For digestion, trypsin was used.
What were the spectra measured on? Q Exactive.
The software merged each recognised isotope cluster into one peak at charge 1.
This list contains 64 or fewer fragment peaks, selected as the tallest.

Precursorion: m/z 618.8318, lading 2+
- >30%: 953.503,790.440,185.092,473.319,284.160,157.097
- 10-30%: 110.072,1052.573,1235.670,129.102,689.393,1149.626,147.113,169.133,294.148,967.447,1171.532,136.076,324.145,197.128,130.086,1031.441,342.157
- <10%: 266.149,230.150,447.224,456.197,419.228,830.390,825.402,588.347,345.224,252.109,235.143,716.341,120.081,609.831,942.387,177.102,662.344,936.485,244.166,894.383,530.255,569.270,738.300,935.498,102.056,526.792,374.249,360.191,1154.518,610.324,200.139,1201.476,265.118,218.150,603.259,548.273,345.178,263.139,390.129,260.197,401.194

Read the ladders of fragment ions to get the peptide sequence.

Neutral mass 1235.649 Da (precursor m/z 618.8318, 2+).

The y series is read from the C-terminus and starts from water plus a proton (19.018):
y1 147.113: +128.095 = K
y2 218.150: +71.037 = A
y3 374.249: +156.099 = R
y4 473.319: +99.070 = V
y5 588.347: +115.028 = D
y6 689.393: +101.046 = T
y7 790.440: +101.047 = T
y8 953.503: +163.063 = Y
y9 1052.573: +99.070 = V
y10 1149.626: +97.053 = P
What remains between the final y ion and the whole peptide (MH+)? 87.03 = S

b ladder, starting at 1.007 for a proton, read from the N-terminus:
b2 185.092: +184.085 = perhaps P + S (order unknown)
b3 284.160: +99.068 = V
b4 447.224: +163.064 = Y
b5 548.273: +101.049 = T

The peptide SPVYTTDVRAK is the match, with a theoretical mass of 1235.651 Da.

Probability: 99%
Peak labels: 147.113: y1 +K, 218.150: y2 +A, 374.249: y3 +R, 473.319: y4 +V, 588.347: y5 +D, 689.393: y6 +T, 790.440: y7 +T, 953.503: y8 +Y, 1052.573: y9 +V, 526.792: y9++, 1149.626: y10 +P, 185.092: b2 +SP, 284.160: b3 +V, 447.224: b4 +Y, 548.273: b5 +T, 129.102: y1-H2O, 130.086: y1-NH3, 200.139: y2-H2O, 935.498: y8-H2O, 936.485: y8-NH3, 266.149: b3-H2O, 530.255: b5-H2O, 157.097: a2, 419.228: a4, 609.831: precursor-H2O++, 610.324: precursor-NH3++, 169.133: int. PV-CO, 197.128: int. PV, 235.143: int. VY-CO, 263.139: int. VY, 265.118: int. YT, 360.191: int. PVY, 136.076: Y immonium